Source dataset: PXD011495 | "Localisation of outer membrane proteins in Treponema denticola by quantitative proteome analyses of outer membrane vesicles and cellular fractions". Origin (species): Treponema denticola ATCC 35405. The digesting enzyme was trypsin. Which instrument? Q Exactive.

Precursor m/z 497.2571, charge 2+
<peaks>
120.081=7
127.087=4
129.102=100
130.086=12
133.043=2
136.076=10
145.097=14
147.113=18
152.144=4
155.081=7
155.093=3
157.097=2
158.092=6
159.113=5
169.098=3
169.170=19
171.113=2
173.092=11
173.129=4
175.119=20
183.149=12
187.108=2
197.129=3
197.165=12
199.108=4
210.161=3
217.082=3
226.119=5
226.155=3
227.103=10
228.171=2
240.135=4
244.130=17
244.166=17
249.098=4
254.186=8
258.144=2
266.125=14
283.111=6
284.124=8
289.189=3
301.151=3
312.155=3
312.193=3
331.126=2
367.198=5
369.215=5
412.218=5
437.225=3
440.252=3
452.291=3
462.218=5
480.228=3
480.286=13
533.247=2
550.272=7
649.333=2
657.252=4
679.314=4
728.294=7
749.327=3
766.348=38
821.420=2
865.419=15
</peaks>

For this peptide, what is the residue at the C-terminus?
R, that is, arginine.

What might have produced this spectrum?
#1 KVSENFNR - confident

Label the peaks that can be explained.
y1 (175.119); y4 (550.272); y5 (679.314); y6 (766.348); y7 (865.419); b2 (228.171); y1-NH3 (158.092); y4-NH3 (533.247); y6-NH3 (749.327); b2-H2O (210.161); int SEN (331.126); F immonium (120.081)

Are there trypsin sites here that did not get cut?
1, after K1.

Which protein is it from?
Schlafen group 3-like DNA/RNA helicase domain-containing protein (TDE_0298, Q73QZ5), residues 162 to 169.